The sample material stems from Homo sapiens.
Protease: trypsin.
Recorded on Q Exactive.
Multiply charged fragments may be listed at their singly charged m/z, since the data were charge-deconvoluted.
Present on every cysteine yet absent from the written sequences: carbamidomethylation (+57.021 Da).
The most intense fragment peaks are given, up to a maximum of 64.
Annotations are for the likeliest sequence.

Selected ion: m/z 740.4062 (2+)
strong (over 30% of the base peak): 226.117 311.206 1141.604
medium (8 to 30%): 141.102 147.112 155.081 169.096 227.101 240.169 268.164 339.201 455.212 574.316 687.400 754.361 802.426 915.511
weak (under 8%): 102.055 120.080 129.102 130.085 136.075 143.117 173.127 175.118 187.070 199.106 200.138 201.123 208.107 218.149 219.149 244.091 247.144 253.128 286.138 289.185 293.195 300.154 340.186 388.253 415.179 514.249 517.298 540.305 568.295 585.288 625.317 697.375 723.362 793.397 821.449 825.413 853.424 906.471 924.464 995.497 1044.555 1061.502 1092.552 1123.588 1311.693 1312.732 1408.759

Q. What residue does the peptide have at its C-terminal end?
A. Lysine, written K.

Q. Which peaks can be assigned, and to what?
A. 102.06: imm E, 129.10: y1-H2O, 130.09: y1-NH3, 141.10: a2, 147.11: y1, 155.08: internal PG, 169.10: b2, 187.07: internal GE, 199.11: internal PE-CO, 200.14: y2-H2O, 201.12: y2-NH3, 208.11: b3-H2O, 218.15: y2, 226.12: b3, 227.10: internal PE, 268.16: internal PGL, 286.14: internal DIG, 289.19: y3, 300.15: internal IGE, 311.21: a4, 339.20: b4, 340.19: internal LPE, 388.25: y4, 415.18: internal DIGE, 455.21: internal PELD, 517.30: y5, 568.30: internal PELDI, 574.32: y6, 625.32: internal PELDIG, 687.40: y7, 802.43: y8, 915.51: y9, 1044.56: y10, 1092.55: b11, 1123.59: y11-H2O, 1141.60: y11, 1408.76: y14

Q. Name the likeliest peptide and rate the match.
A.
1. APGLPELDIGEVAAK | 0.99

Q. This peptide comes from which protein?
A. Membrane-associated phosphatidylinositol transfer protein 2 (PITPNM2, Q9BZ72), residues 900 to 914.